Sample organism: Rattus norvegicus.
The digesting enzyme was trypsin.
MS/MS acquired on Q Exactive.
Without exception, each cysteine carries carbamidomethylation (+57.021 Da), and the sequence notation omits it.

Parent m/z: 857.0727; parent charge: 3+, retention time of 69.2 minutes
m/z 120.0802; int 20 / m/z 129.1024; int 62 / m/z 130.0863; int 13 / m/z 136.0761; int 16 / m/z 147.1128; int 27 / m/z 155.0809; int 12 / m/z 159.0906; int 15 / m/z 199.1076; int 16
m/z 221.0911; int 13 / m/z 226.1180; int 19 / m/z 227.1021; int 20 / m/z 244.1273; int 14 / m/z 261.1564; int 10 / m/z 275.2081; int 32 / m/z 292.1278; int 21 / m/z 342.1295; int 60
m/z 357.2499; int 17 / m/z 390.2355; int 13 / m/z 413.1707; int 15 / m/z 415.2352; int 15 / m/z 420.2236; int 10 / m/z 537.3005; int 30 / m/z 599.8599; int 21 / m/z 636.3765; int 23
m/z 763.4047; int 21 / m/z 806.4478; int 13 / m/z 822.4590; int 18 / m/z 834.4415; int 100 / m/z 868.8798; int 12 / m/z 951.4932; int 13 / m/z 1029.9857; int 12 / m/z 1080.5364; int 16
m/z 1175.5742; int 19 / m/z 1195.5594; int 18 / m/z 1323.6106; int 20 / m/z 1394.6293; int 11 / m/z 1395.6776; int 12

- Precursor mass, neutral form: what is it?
  In daltons, 2568.196, from (m/z − 1.00728) × 3.

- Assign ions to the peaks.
  147.1128 (y1 +K); 275.2081 (y2 +K); 390.2355 (y3 +D); 537.3005 (y4 +F); 636.3765 (y5 +V); 822.4590 (y6 +W); 951.4932 (y7 +E); 1080.5364 (y8 +E); 1195.5594 (y9 +D); 1323.6106 (y11 +GA); 415.2352 (b5); 763.4047 (b9); 834.4415 (b10 +A); 1175.5742 (b13 +PED); 129.1024 (y1-H2O); 130.0863 (y1-NH3); 806.4478 (a10); 155.0809 (internal GP); 199.1076 (internal PE-CO); 226.1180 (internal AGP); 227.1021 (internal PE); 244.1273 (internal DK); 342.1295 (internal PED); 420.2236 (internal PPPGA); 120.0802 (imm(F)); 159.0906 (imm(W))

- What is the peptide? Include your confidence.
  * KASAGPPPGAPEDAGADEEWVFDKK (99%)

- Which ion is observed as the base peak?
  m/z 834.4415 is labelled b10, which refers to the first 10 residues (KASAGPPPGA), charge 1+.

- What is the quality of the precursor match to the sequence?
  The mass error is -6.6 ppm, as the calculated m/z is 857.0784.

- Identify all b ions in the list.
  b5, b9, b10 and b13.